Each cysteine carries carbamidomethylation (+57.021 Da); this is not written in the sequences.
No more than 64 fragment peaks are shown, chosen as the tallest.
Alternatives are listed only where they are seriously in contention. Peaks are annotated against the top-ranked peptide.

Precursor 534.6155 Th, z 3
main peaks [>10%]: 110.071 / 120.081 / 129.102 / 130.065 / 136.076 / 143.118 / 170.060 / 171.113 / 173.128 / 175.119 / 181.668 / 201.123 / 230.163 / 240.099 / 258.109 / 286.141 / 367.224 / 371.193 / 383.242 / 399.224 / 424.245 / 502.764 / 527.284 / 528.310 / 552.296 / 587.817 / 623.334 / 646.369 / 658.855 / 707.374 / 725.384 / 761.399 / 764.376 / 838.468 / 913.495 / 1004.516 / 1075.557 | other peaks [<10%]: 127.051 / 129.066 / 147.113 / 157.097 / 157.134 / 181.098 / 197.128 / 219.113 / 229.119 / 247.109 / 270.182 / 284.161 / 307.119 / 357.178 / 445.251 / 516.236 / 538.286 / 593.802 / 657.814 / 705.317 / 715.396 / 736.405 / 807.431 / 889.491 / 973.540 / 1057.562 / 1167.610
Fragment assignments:
120.081	F immonium
175.119	y1
286.141	b3
357.178	b4
371.193	internal DLAA
445.251	y8 2+
502.764	y9 2+
552.296	y10 2+
587.817	y11 2+
623.334	y12 2+
646.369	y6
657.814	b14 2+
658.855	y13 2+
715.396	y14 2+
761.399	y7
889.491	y8
1004.516	y9
Ranking: {"GDLAAAVDKDGT(-18.01)AFLR": "fair, 80%", "another sequence or form": "speculative, 20%"}
Neutral mass: 1600.825 Da

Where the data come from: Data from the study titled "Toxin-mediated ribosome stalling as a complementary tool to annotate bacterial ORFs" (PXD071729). Organism(s): Mycobacterium tuberculosis H37Rv. Digestion protease: trypsin. The data come from Orbitrap Eclipse.